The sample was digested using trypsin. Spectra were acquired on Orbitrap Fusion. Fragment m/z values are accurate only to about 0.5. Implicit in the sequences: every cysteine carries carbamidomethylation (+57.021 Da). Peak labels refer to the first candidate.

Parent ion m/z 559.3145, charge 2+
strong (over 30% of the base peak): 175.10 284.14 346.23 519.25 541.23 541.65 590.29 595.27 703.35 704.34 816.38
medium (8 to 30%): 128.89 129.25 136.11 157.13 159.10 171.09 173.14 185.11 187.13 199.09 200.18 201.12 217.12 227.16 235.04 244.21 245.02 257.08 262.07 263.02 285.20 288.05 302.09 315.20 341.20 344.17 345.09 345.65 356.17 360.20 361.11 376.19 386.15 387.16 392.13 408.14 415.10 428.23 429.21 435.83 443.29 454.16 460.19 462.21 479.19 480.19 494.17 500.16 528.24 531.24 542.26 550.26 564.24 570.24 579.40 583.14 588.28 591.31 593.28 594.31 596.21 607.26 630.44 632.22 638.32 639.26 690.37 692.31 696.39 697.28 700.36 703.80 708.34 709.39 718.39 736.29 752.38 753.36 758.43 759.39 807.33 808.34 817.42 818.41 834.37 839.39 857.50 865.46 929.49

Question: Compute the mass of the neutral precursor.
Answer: Using (m/z − 1.00728) × 2, the mass is 1116.614 Da.

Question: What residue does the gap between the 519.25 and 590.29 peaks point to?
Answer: A gap of 71.04 fits alanine (A), residue mass 71.04.

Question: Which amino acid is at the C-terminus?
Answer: Residue: arginine (R).

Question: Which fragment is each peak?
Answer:
157.13,y1-H2O
171.09,b2-H2O
175.10,y1
284.14,b3-H2O
302.09,b3
344.17,y3-NH3
519.25,y5
528.24,b5
550.26,prec-H2O^2
590.29,y6
591.31,y6 13C
703.35,y7
816.38,y8
817.42,y8 13C
929.49,y9

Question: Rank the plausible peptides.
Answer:
1. STLIIASAADR, confident

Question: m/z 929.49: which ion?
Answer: m/z 929.49 is y9: the last 9 residues (LIIASAADR), charge 1+.

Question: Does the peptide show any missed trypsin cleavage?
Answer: Zero.

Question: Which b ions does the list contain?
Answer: b3 and b5.